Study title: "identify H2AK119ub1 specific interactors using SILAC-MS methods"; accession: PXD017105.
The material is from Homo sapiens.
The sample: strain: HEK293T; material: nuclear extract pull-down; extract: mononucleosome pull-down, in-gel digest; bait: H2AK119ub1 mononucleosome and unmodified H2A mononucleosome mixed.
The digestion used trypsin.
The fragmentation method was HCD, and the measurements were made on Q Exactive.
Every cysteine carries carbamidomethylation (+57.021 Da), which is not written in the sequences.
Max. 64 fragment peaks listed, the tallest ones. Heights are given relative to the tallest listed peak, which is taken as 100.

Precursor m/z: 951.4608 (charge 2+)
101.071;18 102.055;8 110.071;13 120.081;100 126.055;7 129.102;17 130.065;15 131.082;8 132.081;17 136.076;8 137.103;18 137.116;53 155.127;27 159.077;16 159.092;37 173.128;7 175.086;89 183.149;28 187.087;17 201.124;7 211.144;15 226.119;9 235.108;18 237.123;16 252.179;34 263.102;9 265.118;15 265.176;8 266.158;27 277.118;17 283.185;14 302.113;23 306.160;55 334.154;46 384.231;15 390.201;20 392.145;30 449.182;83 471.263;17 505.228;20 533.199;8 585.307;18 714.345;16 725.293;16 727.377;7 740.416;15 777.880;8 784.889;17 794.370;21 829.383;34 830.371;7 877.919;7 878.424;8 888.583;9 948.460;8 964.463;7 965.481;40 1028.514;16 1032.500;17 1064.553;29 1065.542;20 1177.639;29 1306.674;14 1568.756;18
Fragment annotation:
- 101.071: Q immonium
- 102.055: E immonium
- 120.081: F immonium
- 137.116: y(1)-H2O
- 155.127: y(1)
- 159.092: W immonium
- 235.108: int(DF-CO)
- 263.102: int(DF)
- 265.176: y(2)-H2O
- 266.158: y(2)-NH3
- 277.118: int(FE)
- 283.185: y(2)
- 302.113: int(WD)
- 306.160: a(2)
- 334.154: b(2)
- 384.231: y(3)
- 390.201: int(FEL)
- 392.145: int(DFE)
- 449.182: b(3)
- 471.263: y(4)
- 505.228: int(DFEL)
- 585.307: y(5)
- 714.345: y(6)
- 725.293: b(5)
- 727.377: y(12)++
- 784.889: y(13)++
- 829.383: y(7)
- 877.919: y(14)++
- 878.424: y(14)++ iso1
- 948.460: y(8)-NH3
- 965.481: y(8)
- 1064.553: y(9)
- 1177.639: y(10)
- 1306.674: y(11)
- 1568.756: y(13)
Top hit: FWDFELVK(+8.01)DENSTQK(+8.01) (probable, 90%)
Share of listed intensity explained: 65%
Backbone bonds with an ion: 14 of 14
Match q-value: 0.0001
Protein: WD repeat-containing protein 3 (WDR3, Q9UNX4)
Order taken from the database: none